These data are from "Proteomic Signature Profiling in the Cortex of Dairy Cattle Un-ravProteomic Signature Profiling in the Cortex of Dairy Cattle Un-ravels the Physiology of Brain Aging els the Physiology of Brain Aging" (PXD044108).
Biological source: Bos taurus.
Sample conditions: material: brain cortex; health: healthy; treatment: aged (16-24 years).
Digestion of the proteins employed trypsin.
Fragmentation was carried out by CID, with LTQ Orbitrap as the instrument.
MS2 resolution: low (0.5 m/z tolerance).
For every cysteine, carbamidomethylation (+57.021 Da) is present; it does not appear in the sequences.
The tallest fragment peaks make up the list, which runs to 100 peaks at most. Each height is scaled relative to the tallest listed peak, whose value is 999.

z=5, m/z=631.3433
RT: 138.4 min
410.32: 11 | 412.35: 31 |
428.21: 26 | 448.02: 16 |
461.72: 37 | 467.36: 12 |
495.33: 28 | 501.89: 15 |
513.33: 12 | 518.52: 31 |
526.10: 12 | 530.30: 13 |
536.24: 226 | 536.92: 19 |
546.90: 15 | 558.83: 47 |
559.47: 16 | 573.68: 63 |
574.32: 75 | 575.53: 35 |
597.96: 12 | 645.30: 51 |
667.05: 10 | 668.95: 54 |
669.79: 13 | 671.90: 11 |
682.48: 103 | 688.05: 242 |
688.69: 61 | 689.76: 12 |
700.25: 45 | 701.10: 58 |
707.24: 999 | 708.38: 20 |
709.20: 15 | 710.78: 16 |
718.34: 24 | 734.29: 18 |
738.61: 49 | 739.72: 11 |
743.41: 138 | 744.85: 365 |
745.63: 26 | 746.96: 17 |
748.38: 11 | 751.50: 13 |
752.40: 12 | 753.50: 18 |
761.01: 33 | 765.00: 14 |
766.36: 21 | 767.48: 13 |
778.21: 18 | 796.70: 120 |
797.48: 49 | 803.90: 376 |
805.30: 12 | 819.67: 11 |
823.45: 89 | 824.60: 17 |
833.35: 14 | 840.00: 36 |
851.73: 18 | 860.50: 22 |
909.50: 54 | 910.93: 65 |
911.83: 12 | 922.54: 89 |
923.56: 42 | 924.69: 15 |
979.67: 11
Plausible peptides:
#1 IAGDAPLQGVLGGALTIPCHVHYLRPSPSR, 0.90
Elemental formula: C140H226N42O39S | Calculated mass: 3151.6713 Da | Precursor error: +2.8 ppm | Backbone bonds with an ion: 5 of 29 | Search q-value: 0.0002
Fragment ions:
682.48	y6-17
688.05	y18^3
744.85	y20^3
766.36	b8
767.48	b8 isotope
796.70	y22^3
803.90	y13^2
823.45	b9
824.60	b9 isotope
922.54	b10
923.56	b10 isotope